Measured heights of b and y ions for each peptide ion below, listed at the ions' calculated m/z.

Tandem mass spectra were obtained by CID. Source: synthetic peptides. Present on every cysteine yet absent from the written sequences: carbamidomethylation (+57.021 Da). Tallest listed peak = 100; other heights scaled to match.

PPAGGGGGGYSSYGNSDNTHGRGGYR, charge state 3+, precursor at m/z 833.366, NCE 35
401.707 = 3 = y7²⁺
452.225 = 7 = y4
509.252 = 56 = y9²⁺
566.766 = 2 = y10²⁺
610.282 = 2 = y11²⁺
665.348 = 3 = y6
667.303 = 3 = y12²⁺
695.814 = 5 = y13²⁺
771.342 = 3 = b10
777.346 = 10 = y14²⁺
820.862 = 14 = y15²⁺
864.378 = 20 = y16²⁺
945.406 = 5 = b12
974.420 = 12 = y18²⁺
1002.931 = 15 = y19²⁺
1017.497 = 10 = y9
1023.936 = 5 = b22²⁺
1031.442 = 20 = y20²⁺
1052.447 = 2 = b23²⁺
1059.952 = 20 = y21²⁺
1080.958 = 3 = b24²⁺
1088.463 = 25 = y22²⁺
1108.469 = 12 = b13
1116.974 = 100 = y23²⁺
1152.492 = 81 = y24²⁺
1162.489 = 8 = b25²⁺
1201.019 = 51 = y25²⁺
1481.593 = 19 = b17

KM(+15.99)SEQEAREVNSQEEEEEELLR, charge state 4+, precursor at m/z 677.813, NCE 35
288.203 = 23 = y2
330.190 = 1 = y5²⁺
394.711 = 2 = y6²⁺
401.287 = 17 = y3
402.192 = 5 = b10³⁺
440.207 = 1 = b11³⁺
459.232 = 2 = y7²⁺
469.217 = 6 = b12³⁺
488.729 = 5 = b8²⁺
511.904 = 5 = b13³⁺
523.754 = 5 = y8²⁺
530.330 = 25 = y4
553.251 = 1 = b9²⁺
554.918 = 22 = b14³⁺
588.275 = 5 = y9²⁺
597.932 = 9 = b15³⁺
602.785 = 20 = b10²⁺
640.946 = 33 = b16³⁺
652.304 = 1 = y10²⁺
653.980 = 1 = y16³⁺
659.372 = 47 = y5
683.960 = 6 = b17³⁺
695.820 = 2 = y11²⁺
703.322 = 8 = b12²⁺
726.975 = 21 = b18³⁺
752.842 = 1 = y12²⁺
767.352 = 49 = b13²⁺
769.989 = 60 = b19³⁺
788.415 = 25 = y6
802.376 = 17 = y13²⁺
807.683 = 60 = b20³⁺
831.873 = 52 = b14²⁺
845.378 = 100 = b21³⁺
896.394 = 34 = b15²⁺
917.457 = 18 = y7
960.916 = 26 = b16²⁺
1025.437 = 12 = b17²⁺
1046.500 = 8 = y8
1089.958 = 4 = b18²⁺
1154.479 = 16 = b19²⁺
1175.543 = 4 = y9
1204.563 = 1 = b10
1211.022 = 8 = b20²⁺

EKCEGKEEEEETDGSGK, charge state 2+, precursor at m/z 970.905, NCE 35
348.188 = 42 = y4
411.677 = 2 = y8²⁺
418.175 = 11 = b3
463.215 = 13 = y5
540.720 = 3 = y10²⁺
547.218 = 16 = b4
564.262 = 30 = y6
604.240 = 11 = b5
605.241 = 2 = y11²⁺
693.305 = 22 = y7
732.334 = 22 = b6
797.315 = 10 = b13²⁺
822.348 = 44 = y8
825.825 = 27 = b14²⁺
842.336 = 84 = y15²⁺
861.377 = 5 = b7
897.852 = 22 = b16²⁺
906.384 = 63 = y16²⁺
951.390 = 41 = y9
990.420 = 29 = b8
1080.433 = 34 = y10
1119.462 = 26 = b9
1209.475 = 65 = y11
1248.505 = 36 = b10
1337.570 = 23 = y12
1377.547 = 27 = b11
1394.592 = 38 = y13
1523.634 = 17 = y14
1593.622 = 100 = b13
1650.644 = 5 = b14
1683.665 = 8 = y15
1737.676 = 6 = b15

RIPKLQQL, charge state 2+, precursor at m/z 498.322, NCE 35
260.160 = 19 = y2
270.192 = 85 = b2
304.716 = 4 = b5²⁺
367.245 = 81 = b3
368.745 = 17 = b6²⁺
388.219 = 13 = y3
420.271 = 23 = y7²⁺
432.774 = 67 = b7²⁺
495.340 = 2 = b4
608.424 = 62 = b5
629.398 = 6 = y5
726.451 = 48 = y6
736.483 = 100 = b6
839.535 = 10 = y7
864.541 = 12 = b7

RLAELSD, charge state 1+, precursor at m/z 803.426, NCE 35
270.192 = 7 = b2
341.230 = 14 = b3
463.203 = 4 = y4
470.272 = 71 = b4
534.241 = 4 = y5
583.356 = 21 = b5
647.325 = 4 = y6
670.388 = 100 = b6

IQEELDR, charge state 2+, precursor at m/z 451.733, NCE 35
175.119 = 2 = y1
242.150 = 30 = b2
290.146 = 3 = y2
371.193 = 6 = b3
395.190 = 11 = y6²⁺
403.230 = 4 = y3
500.235 = 2 = b4
532.273 = 11 = y4
661.315 = 100 = y5
728.346 = 2 = b6
789.374 = 7 = y6

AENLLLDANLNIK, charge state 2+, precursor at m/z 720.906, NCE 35
260.197 = 6 = y2
315.130 = 8 = b3
374.240 = 12 = y3
428.214 = 14 = b4
487.324 = 11 = y4
507.303 = 3 = y9²⁺
541.298 = 33 = b5
563.845 = 3 = y10²⁺
601.367 = 22 = y5
620.867 = 9 = y11²⁺
654.382 = 38 = b6
672.404 = 20 = y6
685.388 = 8 = y12²⁺
769.409 = 9 = b7
787.431 = 78 = y7
840.446 = 12 = b8
900.515 = 100 = y8
954.489 = 6 = b9
1013.599 = 45 = y9
1067.573 = 17 = b10
1126.683 = 3 = y10
1181.616 = 9 = b11
1240.726 = 3 = y11
1294.700 = 23 = b12

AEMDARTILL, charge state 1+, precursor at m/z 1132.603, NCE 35
518.192 = 1 = b5
615.419 = 2 = y5
674.293 = 4 = b6
686.456 = 100 = y6
775.340 = 2 = b7
801.483 = 4 = y7
888.424 = 4 = b8
932.523 = 23 = y8
1001.508 = 13 = b9

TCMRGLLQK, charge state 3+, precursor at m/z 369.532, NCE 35
147.113 = 2 = y1
262.086 = 9 = b2
275.171 = 2 = y2
357.735 = 11 = y6²⁺
360.170 = 8 = b6²⁺
388.255 = 5 = y3
423.255 = 100 = y7²⁺
480.741 = 2 = b8²⁺
503.270 = 33 = y8²⁺
558.361 = 2 = y5
832.417 = 1 = b7

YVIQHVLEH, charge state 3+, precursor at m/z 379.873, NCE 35
156.077 = 2 = y1
263.139 = 14 = b2
317.669 = 2 = y5²⁺
398.203 = 3 = y3
438.240 = 100 = y7²⁺
487.775 = 19 = y8²⁺
497.272 = 2 = y4
634.331 = 5 = y5

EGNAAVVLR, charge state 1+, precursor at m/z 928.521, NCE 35
288.203 = 2 = y2
372.151 = 1 = b4
387.271 = 2 = y3
443.188 = 6 = b5
486.340 = 4 = y4
542.257 = 7 = b6
557.377 = 4 = y5
628.414 = 7 = y6
641.325 = 4 = b7
742.457 = 6 = y7
754.409 = 3 = b8
799.478 = 100 = y8

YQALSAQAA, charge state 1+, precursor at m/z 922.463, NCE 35
292.129 = 2 = b2
363.166 = 6 = b3
447.220 = 5 = y5
476.250 = 6 = b4
560.304 = 7 = y6
563.282 = 7 = b5
631.341 = 25 = y7
634.320 = 29 = b6
762.378 = 52 = b7
833.415 = 100 = b8

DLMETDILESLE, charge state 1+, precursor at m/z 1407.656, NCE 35
590.249 = 6 = b5
703.387 = 8 = y6
705.276 = 8 = b6
818.360 = 39 = b7
919.462 = 4 = y8
931.444 = 51 = b8
1048.505 = 4 = y9
1060.487 = 100 = b9
1147.519 = 71 = b10
1179.545 = 2 = y10
1260.603 = 69 = b11

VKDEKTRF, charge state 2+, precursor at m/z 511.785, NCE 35
166.086 = 2 = y1
228.171 = 14 = b2
322.187 = 4 = y2
340.690 = 1 = y5²⁺
343.198 = 14 = b3
398.203 = 12 = y6²⁺
423.235 = 17 = y3
429.246 = 21 = b7²⁺
462.251 = 50 = y7²⁺
472.240 = 7 = b4
551.330 = 18 = y4
600.335 = 6 = b5
680.373 = 30 = y5
701.383 = 1 = b6
795.400 = 100 = y6
923.495 = 1 = y7